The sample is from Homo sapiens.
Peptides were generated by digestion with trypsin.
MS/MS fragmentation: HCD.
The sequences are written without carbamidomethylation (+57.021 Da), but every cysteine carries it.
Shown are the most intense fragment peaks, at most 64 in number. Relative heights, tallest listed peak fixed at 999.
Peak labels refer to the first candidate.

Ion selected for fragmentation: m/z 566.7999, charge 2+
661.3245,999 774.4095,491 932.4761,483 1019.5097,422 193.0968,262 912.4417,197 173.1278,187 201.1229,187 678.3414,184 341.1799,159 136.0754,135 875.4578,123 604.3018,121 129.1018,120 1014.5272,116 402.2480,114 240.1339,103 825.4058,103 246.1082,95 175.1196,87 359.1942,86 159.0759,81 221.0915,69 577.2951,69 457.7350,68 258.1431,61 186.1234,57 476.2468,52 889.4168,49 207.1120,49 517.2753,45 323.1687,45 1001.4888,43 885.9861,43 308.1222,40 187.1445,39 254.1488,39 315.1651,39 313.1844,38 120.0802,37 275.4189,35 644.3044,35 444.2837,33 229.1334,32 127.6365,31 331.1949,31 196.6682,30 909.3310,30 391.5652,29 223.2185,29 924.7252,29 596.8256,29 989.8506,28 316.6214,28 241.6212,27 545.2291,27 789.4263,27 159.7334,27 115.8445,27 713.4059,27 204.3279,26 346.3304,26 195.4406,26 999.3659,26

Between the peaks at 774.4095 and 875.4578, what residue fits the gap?
Between the peaks lies a gap of 101.0483, matching threonine (T), for which the residue mass is 101.0477.

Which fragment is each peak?
175.1196	y1 +R
402.2480	y3 +NL
517.2753	y4 +D
604.3018	y5 +S
661.3245	y6 +G
774.4095	y7 +L
875.4578	y8 +T
932.4761	y9 +G
1019.5097	y10 +S
201.1229	b2 +LS
258.1431	b3 +G
359.1942	b4 +T
644.3044	y6-NH3
457.7350	y9-H2O++
1001.4888	y10-H2O
240.1339	b3-H2O
341.1799	b4-H2O
173.1278	a2
331.1949	a4
159.0759	int GT
246.1082	int SGT

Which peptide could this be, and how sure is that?
#1 LSGTLGSDNLR (99%)

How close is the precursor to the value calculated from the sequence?
Calculated m/z: 566.8015; error: -2.8 ppm.